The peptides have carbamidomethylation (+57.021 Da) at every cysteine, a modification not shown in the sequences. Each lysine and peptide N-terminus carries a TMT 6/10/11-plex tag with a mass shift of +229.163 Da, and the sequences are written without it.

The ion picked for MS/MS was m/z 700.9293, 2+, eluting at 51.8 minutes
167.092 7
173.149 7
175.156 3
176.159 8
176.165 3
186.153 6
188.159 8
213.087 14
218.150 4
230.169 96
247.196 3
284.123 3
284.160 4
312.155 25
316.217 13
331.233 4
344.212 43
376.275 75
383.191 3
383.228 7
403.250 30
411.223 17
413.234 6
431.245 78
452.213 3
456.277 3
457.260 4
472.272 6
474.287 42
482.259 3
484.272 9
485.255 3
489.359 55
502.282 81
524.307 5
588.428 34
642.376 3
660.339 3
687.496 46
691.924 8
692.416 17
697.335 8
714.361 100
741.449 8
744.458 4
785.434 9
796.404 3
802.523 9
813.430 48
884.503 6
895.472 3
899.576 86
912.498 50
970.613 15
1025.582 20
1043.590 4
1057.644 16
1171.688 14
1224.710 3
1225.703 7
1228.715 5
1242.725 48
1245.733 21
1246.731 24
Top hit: NSAPDVVIK (0.99)
Precursor error: -0.0 ppm; Bonds covered: 8 of 8; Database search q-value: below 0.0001; Source protein: Terribly reduced optic lobes, isoform BD (trol, A0ACD4DAU3); Location: 2149-2157; Stretches of unproven order: none
Peak identities: PD internal (213.087), whole tag (230.169), APD internal (284.123), PDV internal (312.155), a1 (316.217), b1 (344.212), y1 (376.275), APDV internal (383.191), a2 (403.250), PDVV internal (411.223), b2-H2O (413.234), b2 (431.245), a3 (474.287), b3-H2O (484.272), b3-NH3 (485.255), y2 (489.359), b3 (502.282), PDVVI internal (524.307), y3 (588.428), y4 (687.496), precursor-H2O++ (691.924), precursor-NH3++ (692.416), b5-NH3 (697.335), b5 (714.361), a6 (785.434), b6-NH3 (796.404), y5 (802.523), b6 (813.430), a7 (884.503), b7-NH3 (895.472), y6 (899.576), b7 (912.498), y7 (970.613), b8 (1025.582), y8 (1057.644)

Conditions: The biological source of the sample is Drosophila melanogaster. 18-24 h embryos lysed in NP40 buffer; anti-HA magnetic bead IP; methanol/chloroform precipitation, trypsin digestion, TMT10plex labelling, pooled; MudPIT (C18/SCX) nanoLC-MS/MS with data-dependent HCD on Orbitrap. The sample: material: embryos; time: 18-24 h after egg laying; extract: anti-HA immunoprecipitation; mixed conditions: BRWD3-HA IP and Oregon-R control IP, 3 replicates each. Enzyme used for proteolysis: trypsin. The spectra come from Orbitrap Fusion, and fragmentation was by HCD.